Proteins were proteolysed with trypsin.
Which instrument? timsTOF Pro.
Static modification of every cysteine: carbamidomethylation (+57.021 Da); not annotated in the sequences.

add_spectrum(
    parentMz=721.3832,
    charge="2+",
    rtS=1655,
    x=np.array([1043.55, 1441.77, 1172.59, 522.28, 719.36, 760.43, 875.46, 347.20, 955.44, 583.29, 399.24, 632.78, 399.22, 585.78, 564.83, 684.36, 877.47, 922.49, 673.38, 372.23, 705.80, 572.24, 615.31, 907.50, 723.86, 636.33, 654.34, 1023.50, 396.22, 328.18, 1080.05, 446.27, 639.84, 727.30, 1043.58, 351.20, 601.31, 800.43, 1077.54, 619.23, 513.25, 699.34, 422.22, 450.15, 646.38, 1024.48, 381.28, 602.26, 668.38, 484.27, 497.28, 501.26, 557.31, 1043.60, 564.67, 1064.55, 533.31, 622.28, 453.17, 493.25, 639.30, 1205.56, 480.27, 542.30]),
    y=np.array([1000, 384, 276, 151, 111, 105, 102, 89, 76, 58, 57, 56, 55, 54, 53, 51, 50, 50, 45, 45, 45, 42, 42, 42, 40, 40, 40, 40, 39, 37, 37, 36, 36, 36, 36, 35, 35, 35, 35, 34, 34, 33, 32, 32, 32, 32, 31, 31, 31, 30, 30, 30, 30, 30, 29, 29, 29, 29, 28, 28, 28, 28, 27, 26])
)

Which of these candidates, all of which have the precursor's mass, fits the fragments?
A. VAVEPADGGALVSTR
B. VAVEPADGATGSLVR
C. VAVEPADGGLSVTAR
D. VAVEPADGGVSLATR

C

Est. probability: 0.99
Peak identities:
- 347.20: y3+
- 446.27: y4+
- 533.31: y5+
- 646.38: y6+
- 760.43: y8+
- 875.46: y9+
- 1043.55: y11+
- 522.28: y11++
- 1172.59: y12+
- 636.33: y13++
- 399.22: b4+
- 1077.54: b12-H2O+